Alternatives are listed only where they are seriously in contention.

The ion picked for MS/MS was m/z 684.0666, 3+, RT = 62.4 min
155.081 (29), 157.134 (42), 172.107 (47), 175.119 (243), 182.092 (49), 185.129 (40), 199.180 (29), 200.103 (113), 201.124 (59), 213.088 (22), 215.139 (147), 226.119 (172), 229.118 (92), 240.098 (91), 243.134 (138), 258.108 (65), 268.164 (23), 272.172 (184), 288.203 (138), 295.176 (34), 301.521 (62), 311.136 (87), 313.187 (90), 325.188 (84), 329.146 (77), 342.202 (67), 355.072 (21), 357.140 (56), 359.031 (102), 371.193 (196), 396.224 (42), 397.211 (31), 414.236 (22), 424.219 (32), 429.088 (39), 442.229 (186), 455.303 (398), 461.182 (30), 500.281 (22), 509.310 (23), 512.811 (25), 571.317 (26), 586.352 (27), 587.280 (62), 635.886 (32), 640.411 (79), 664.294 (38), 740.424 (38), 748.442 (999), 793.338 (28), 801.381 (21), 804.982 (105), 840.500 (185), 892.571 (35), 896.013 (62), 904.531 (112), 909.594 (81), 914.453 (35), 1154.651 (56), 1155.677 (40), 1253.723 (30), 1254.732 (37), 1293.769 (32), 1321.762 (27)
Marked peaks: [(157.134, "int(AI-CO)"), (172.107, "int(QA-CO)"), (175.119, "y1"), (185.129, "int(AI)"), (200.103, "int(QA)"), (201.124, "int(DL-CO)"), (215.139, "a2"), (226.119, "int(PQ)"), (229.118, "int(DL)"), (240.098, "int(EQ-H2O)"), (243.134, "b2"), (258.108, "int(EQ)"), (288.203, "y2"), (311.136, "int(EQA-H2O)"), (313.187, "int(QAI)"), (325.188, "int(PQV)"), (329.146, "int(EQA)"), (371.193, "b3"), (414.236, "a4"), (424.219, "b4-H2O"), (442.229, "b4"), (455.303, "y8(2+)"), (512.811, "y9(2+)"), (586.352, "y10(2+)"), (587.280, "int(PQVFD)"), (635.886, "y11(2+)"), (640.411, "y6"), (748.442, "y13(2+)"), (804.982, "y14(2+)"), (840.500, "y15(2+)"), (892.571, "y8-NH3"), (896.013, "y16-NH3(2+)"), (904.531, "y16(2+)"), (909.594, "y8")]
Peptide candidates: {"IEQAIPQVFDLRPAAIIR": "99%"}
Modifications: none
Calculated monoisotopic mass: 2049.1735 Da
Mass error: +2.2 ppm
Explained intensity: 77%
Bonds covered: 11 of 17
From protein: S-adenosylmethionine synthase (samII, Q05H71)
Taxon: Streptomyces peucetius
Neutral mass: 2049.178 Da
Order taken from the database: I1-E2, P6-Q7, L11-R12, P13-I16

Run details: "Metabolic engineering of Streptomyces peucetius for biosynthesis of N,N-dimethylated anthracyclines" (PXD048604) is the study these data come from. The sample was obtained from Streptomyces peucetius subsp. caesius. Digestion: trypsin. Instrument: Q Exactive HF, HCD.